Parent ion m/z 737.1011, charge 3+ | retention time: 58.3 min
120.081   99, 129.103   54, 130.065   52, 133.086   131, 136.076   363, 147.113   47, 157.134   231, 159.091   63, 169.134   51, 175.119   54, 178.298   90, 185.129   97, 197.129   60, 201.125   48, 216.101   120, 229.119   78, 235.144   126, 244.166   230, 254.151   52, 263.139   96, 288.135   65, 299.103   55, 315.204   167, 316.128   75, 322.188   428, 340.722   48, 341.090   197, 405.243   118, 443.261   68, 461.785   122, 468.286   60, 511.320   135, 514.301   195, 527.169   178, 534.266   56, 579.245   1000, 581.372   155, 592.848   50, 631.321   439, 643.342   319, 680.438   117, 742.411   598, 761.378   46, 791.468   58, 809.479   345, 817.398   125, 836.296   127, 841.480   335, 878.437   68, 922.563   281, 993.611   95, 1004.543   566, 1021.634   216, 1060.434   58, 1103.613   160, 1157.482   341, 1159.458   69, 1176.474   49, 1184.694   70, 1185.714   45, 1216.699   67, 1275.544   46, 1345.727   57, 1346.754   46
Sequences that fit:
1) ALPVGTLLVELVYVVEAQAPK	0.99
Theoretical neutral mass: 2208.2770 Da
Bonds covered: 12 of 20
Ion assignments: y1-H2O (129.103) | imm(Y) (136.076) | y1 (147.113) | a2 (157.134) | b2 (185.129) | y2 (244.166) | int(PVG) (254.151) | y3 (315.204) | y4 (443.261) | int(PVGTL) (468.286) | y5 (514.301) | y6 (643.342) | y7 (742.411) | y8 (841.480) | y9 (1004.543) | y10 (1103.613) | y11 (1216.699)

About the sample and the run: Digestion of the proteins employed trypsin. The instrument was Orbitrap Fusion Lumos, and the fragmentation method was HCD.